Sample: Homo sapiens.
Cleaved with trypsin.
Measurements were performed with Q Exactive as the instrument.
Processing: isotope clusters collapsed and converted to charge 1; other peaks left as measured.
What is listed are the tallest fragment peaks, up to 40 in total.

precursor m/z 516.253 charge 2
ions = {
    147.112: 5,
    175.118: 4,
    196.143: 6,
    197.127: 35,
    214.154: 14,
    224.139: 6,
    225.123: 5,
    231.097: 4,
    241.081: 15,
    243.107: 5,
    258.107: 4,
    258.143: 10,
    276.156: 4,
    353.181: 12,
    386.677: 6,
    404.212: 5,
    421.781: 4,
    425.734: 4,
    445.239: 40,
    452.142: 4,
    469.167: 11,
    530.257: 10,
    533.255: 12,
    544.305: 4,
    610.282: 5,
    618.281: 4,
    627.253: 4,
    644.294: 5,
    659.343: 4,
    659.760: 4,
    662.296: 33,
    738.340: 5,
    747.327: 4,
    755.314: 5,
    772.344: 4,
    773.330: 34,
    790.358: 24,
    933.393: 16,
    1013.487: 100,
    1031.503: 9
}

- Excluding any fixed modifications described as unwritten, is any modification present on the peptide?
  Nope.

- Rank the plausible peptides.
  QLQEEQEK 0.99

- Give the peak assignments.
  147.112 = y1, 214.154 = a2, 224.139 = b2-H2O, 225.123 = b2-NH3, 258.143 = y2-H2O, 276.156 = y2, 353.181 = b3-NH3, 386.677 = y6-H2O²⁺, 404.212 = y3, 533.255 = y4, 610.282 = b5-H2O, 644.294 = y5-H2O, 662.296 = y5, 738.340 = b6-H2O, 772.344 = y6-H2O, 773.330 = y6-NH3, 790.358 = y6, 1031.503 = precursor

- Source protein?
  Inner centromere protein (INCENP, Q9NQS7), residues 771 to 778.

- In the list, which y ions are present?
  y1, y2, y3, y4, y5 and y6.